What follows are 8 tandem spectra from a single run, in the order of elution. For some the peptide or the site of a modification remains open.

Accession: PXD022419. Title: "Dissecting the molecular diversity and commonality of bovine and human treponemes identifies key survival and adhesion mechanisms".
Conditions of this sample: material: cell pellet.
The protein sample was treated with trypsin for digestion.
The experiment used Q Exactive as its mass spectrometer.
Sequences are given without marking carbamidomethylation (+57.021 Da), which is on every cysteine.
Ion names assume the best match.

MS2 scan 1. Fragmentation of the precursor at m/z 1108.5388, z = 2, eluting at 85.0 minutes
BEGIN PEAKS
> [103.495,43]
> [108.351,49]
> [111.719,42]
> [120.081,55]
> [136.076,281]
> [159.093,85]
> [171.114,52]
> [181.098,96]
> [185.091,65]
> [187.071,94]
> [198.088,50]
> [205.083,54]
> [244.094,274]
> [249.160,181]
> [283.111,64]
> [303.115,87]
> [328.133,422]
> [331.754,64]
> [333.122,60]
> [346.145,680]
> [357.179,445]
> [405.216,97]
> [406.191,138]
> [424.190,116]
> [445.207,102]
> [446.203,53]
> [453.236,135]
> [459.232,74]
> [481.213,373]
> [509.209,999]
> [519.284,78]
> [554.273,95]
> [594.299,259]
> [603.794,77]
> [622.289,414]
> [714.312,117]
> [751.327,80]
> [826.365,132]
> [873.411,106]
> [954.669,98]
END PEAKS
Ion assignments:
205.083  y2 +EG
826.365  y7
244.094  b2 +QD
357.179  b3 +L
873.411  b8
187.071  y2-H2O
453.236  b4-NH3
554.273  b5-NH3
714.312  b6-NH3
303.115  int. CAA
328.133  int. PTM(ox)-H2O
333.122  int. TCA
346.145  int. PTM(ox)
405.216  int. AAVY
424.190  int. M(ox)YI
459.232  int. LPTM(ox)
509.209  int. PTM(ox)Y
622.289  int. PTM(ox)YI
136.076  immonium Y
Assignment: QDLITCAAVYAALPTM(ox)YIEG (90%)
Intensity explained: 69%

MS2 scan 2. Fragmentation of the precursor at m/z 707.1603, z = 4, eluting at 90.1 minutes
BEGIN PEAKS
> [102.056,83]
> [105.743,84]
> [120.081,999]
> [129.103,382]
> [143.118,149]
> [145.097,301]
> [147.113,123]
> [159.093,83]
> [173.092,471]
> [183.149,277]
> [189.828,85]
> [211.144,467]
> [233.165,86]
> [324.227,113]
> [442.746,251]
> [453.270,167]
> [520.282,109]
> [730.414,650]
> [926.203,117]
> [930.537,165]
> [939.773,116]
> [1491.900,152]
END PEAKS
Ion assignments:
147.113  y1 +K
520.282  y4 +IEM
730.414  y6 +PI
930.537  y8 +SL
173.092  b2 +TA
129.103  y1-H2O
145.097  a2
183.149  int. LP-CO
211.144  int. LP
324.227  int. LPI
453.270  int. PIIE
102.056  immonium E
120.081  immonium F
Assignment: TAISNLDILKEPGIGIIFSLPIIEMK (60%)

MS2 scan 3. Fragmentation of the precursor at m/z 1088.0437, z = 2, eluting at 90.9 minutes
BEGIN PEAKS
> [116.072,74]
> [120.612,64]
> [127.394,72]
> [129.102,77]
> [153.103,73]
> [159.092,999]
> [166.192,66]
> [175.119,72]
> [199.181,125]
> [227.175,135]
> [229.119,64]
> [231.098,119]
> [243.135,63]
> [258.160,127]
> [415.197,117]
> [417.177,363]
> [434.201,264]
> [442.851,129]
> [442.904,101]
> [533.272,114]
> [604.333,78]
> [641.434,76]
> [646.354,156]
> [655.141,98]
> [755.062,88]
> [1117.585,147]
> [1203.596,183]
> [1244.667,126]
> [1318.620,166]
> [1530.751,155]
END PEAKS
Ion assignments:
175.119  y1 +R
434.201  y4 +GSD
533.272  y5 +V
646.354  y6 +L
231.098  b2 +TE
417.177  b3 +W
199.181  int. IL-CO
227.175  int. IL
229.119  int. VE
243.135  int. EL
415.197  int. EWV
159.092  immonium W
Assignment: TEWVELVDSGWNILVGSDR (90%)
Intensity explained: 58%

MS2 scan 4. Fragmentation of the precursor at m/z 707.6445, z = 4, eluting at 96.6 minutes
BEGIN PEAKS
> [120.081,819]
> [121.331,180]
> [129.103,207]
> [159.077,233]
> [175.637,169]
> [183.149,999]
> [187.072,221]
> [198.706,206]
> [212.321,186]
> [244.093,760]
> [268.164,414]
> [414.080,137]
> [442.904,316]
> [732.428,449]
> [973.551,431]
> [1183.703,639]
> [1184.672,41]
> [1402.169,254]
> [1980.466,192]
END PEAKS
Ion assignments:
732.428  y7
973.551  y10 +GLA
1183.703  y12 +PI
187.072  b2 +DA
244.093  b3 +G
129.103  y1-H2O
159.077  a2
268.164  int. GIP
120.081  immonium F
Assignment: DAGFLTDGDLAILTAGIPIGLAGSTNILK (60%)

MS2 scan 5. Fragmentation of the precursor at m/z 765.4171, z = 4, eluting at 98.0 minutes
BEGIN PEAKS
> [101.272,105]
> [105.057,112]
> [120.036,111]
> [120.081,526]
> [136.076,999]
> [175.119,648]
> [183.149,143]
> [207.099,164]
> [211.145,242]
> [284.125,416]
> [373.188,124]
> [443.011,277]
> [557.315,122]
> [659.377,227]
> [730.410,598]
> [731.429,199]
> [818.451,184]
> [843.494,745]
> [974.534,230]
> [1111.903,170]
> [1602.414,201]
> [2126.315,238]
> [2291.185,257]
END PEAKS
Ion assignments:
175.119  y1 +R
659.377  y5
730.410  y6 +A
843.494  y7 +L
974.534  y8 +M
373.188  b4
183.149  int. PI-CO
211.145  int. PI
284.125  int. PAD
120.081  immonium F
136.076  immonium Y
Assignment: IGAMLSFVPIYPLTANPADIMLAEELIR (60%)

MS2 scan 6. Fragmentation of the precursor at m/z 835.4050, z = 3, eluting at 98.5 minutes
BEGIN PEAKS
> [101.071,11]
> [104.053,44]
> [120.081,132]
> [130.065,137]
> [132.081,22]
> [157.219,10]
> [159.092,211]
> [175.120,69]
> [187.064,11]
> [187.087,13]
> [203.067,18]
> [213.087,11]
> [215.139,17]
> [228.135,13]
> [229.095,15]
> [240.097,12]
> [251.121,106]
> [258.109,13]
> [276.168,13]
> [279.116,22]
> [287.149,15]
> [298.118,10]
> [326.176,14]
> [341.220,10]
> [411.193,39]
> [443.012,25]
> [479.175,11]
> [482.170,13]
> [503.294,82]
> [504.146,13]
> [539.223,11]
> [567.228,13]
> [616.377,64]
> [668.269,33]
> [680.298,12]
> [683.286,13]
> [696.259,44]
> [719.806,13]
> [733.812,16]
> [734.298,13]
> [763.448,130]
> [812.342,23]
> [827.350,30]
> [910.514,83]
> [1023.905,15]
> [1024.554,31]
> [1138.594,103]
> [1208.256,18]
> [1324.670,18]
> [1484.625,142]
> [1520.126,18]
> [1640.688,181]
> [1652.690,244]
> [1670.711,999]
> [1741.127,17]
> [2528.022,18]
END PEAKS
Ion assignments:
175.120  y1 +R
276.168  y2 +T
503.294  y4 +NL
616.377  y5 +I
763.448  y6 +F
910.514  y7 +F
1024.554  y8 +N
1138.594  y9 +N
1324.670  y10 +W
279.116  b2 +MF
251.121  a2
341.220  int. INL
479.175  int. FSDE
101.071  immonium Q
104.053  immonium M
120.081  immonium F
159.092  immonium W
Assignment: MFSDETLVEQWNNFFINLTR (99%)
Intensity explained: 33%

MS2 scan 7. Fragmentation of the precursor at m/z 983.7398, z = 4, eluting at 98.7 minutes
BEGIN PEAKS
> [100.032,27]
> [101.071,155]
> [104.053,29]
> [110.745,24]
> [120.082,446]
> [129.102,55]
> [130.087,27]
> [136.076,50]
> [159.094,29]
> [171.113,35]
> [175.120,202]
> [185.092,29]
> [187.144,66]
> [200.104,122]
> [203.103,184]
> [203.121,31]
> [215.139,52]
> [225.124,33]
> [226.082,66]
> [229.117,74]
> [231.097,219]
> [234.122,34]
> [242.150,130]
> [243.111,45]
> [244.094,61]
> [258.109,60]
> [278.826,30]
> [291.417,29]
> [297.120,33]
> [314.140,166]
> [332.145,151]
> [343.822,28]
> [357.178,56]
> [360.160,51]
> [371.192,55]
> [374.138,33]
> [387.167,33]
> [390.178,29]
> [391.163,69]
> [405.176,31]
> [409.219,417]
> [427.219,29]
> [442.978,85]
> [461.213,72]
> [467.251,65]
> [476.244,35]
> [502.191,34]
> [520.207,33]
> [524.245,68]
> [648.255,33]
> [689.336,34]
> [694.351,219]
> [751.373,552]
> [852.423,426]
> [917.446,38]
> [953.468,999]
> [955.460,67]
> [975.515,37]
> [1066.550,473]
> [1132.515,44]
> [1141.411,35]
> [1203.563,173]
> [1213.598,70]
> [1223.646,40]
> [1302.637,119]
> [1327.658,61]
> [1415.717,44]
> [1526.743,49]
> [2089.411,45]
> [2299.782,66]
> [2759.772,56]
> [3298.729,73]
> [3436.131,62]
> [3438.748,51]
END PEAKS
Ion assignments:
175.120  y1 +R
409.219  y3 +YA
524.245  y4 +D
694.351  y6 +GI
751.373  y7 +G
852.423  y8 +T
953.468  y9 +T
1066.550  y10 +I
1327.658  y12 +NF
1526.743  y14 +AQ
231.097  b2 +TE
332.145  b3 +T
1203.563  b11
1302.637  b12 +V
1415.717  b13 +L
314.140  b3-H2O
427.219  b4-H2O
203.103  a2
171.113  int. AV
187.144  int. TI-CO
200.104  int. AQ
215.139  int. TI
229.117  int. ID
242.150  int. LQ
244.094  int. QD
258.109  int. QE
357.178  int. QDL
360.160  int. DLM
371.192  int. LQE
387.167  int. QEF-H2O
390.178  int. QNF
391.163  int. FQD
405.176  int. QEF
461.213  int. AQNF
101.071  immonium Q
104.053  immonium M
120.082  immonium F
136.076  immonium Y
Assignment: TETIDSELKDAVLQEFQDLMVAQNFITTGGIDYAR (99%)
Intensity explained: 80%

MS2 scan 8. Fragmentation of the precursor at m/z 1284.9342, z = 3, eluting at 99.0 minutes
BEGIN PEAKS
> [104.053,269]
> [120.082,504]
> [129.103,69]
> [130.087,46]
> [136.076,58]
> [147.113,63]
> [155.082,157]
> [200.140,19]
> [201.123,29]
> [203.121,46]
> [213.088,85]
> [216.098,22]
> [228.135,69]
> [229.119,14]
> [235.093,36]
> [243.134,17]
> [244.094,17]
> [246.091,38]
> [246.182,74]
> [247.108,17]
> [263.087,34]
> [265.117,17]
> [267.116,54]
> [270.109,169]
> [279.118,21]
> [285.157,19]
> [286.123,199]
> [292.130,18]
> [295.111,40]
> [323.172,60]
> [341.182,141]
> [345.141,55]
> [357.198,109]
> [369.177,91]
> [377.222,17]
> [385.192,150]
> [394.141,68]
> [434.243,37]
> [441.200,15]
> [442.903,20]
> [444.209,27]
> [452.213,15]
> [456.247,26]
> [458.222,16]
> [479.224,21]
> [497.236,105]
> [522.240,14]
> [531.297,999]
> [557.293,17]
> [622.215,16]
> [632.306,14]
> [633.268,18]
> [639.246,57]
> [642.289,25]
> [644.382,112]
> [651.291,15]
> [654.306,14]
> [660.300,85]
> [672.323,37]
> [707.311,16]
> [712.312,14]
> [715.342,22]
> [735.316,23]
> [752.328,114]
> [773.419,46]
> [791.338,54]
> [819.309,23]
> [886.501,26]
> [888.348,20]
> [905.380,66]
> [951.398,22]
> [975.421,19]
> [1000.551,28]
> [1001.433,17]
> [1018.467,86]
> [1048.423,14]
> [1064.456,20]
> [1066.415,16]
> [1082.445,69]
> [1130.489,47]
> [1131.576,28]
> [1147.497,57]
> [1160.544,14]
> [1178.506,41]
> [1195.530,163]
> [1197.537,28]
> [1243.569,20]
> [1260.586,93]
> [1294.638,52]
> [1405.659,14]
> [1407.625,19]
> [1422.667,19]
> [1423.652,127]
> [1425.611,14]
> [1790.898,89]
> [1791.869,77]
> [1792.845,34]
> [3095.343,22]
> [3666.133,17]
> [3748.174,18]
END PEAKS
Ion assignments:
147.113  y1 +K
246.182  y2 +V
377.222  y3 +M
434.243  y4 +G
531.297  y5 +P
644.382  y6 +I
773.419  y7 +E
886.501  y8 +L
1000.551  y9 +N
1790.898  y16
295.111  b2 +MY
639.246  b5 +TNE
752.328  b6 +L
1082.445  b9 +SEN
1195.530  b10 +L
1423.652  b12 +ID
129.103  y1-H2O
130.087  y1-NH3
557.293  y10-H2O²⁺
622.215  b5-NH3
1178.506  b10-NH3
267.116  a2
155.082  int. PG
200.140  int. NL-CO
201.123  int. LS
213.088  int. PD
216.098  int. TN
228.135  int. NL
229.119  int. ID
235.093  int. MM-CO
243.134  int. EL
244.094  int. NE
246.091  int. MN
247.108  int. YT-H2O
263.087  int. MM
265.117  int. YT
270.109  int. PDG
279.118  int. FM
285.157  int. GVQ
286.123  int. PGM
292.130  int. QY
345.141  int. TNE
369.177  int. VPDG
385.192  int. PGMV
394.141  int. DFM
444.209  int. NELS
456.247  int. NLID
458.222  int. TNEL
497.236  int. PDGVQ
522.240  int. VQYM
660.300  int. PDGVQY
104.053  immonium M
120.082  immonium F
136.076  immonium Y
Assignment: MYTNELSENLIDFMMMVPDGVQYMNLEIPGMVK (99%)
Intensity explained: 75%